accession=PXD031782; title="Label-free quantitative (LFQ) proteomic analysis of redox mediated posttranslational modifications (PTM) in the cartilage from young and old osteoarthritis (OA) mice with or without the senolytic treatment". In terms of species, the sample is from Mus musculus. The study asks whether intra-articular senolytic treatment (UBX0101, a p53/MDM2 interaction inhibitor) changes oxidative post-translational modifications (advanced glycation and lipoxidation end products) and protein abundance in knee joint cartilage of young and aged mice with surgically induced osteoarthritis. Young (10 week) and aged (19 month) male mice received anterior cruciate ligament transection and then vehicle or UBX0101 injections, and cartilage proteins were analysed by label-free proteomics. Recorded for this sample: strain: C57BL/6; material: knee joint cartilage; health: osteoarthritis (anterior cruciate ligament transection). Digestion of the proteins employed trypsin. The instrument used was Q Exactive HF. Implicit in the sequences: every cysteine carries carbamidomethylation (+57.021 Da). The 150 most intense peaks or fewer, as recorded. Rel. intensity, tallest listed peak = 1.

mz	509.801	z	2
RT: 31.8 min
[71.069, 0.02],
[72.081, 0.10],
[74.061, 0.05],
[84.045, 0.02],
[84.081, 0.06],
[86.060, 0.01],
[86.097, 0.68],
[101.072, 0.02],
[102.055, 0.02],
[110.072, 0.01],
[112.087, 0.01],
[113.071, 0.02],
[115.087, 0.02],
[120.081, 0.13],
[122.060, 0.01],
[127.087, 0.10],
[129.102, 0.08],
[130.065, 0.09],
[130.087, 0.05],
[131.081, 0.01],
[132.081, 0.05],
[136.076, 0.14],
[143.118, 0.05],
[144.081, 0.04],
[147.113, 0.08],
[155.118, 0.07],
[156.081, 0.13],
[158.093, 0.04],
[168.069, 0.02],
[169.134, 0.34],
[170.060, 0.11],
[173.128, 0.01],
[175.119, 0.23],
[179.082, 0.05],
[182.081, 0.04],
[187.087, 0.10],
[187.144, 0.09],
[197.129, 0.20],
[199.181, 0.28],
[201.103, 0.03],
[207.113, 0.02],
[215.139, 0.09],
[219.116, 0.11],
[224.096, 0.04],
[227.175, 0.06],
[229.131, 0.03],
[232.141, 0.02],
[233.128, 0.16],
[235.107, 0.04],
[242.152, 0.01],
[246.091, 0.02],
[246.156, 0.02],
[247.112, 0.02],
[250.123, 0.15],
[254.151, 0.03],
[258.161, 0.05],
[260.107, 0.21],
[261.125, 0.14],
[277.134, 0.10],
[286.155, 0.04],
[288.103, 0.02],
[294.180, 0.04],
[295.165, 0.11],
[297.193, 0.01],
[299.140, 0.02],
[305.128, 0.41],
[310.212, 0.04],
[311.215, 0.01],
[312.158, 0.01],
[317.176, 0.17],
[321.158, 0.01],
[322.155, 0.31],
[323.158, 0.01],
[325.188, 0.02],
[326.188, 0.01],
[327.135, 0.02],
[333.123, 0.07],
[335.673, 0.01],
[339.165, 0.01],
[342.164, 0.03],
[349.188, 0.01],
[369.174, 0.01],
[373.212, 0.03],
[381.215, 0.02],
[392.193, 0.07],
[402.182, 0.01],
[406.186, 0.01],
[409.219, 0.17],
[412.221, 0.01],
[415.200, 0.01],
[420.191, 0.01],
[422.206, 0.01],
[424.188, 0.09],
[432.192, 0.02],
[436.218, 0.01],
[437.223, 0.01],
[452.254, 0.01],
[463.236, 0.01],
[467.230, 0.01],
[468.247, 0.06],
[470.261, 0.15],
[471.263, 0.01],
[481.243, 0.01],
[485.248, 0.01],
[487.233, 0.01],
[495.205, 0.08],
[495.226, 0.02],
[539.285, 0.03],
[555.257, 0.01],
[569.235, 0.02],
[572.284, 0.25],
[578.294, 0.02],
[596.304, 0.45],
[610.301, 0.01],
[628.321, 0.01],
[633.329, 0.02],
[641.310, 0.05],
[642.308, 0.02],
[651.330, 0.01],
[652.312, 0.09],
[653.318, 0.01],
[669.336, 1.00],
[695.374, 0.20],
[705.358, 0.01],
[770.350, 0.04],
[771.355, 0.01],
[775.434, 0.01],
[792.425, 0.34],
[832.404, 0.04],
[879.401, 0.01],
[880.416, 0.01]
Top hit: ILPVGASSFK
Estimated confidence: 0.99
PTMs: none; Calculated monoisotopic mass: 1017.5859 Da; Cleavages seen: 8 of 9; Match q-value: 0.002; Source protein: Beta-enolase (Eno3, P21550); Position in protein: 170-179; Taxon: Mus musculus; Neutral mass: 1017.587 Da; Peptide ends: one end was not made by the enzyme; Residues the ladder does not order: none
Peaks accounted for:
72.081: immonium V
84.081: immonium K-NH3
86.097: immonium L/I
120.081: immonium F
129.102: y1-H2O
130.087: y1-NH3
147.113: y1
199.181: a2
227.175: b2
254.151: internal PVG
294.180: y2
310.212: internal LPV
311.215: internal LPV iso1
325.188: internal PVGA
326.188: internal PVGA iso1
381.215: y3
412.221: internal PVGAS
468.247: y4
539.285: y5
578.294: y6-H2O
596.304: y6
695.374: y7
792.425: y8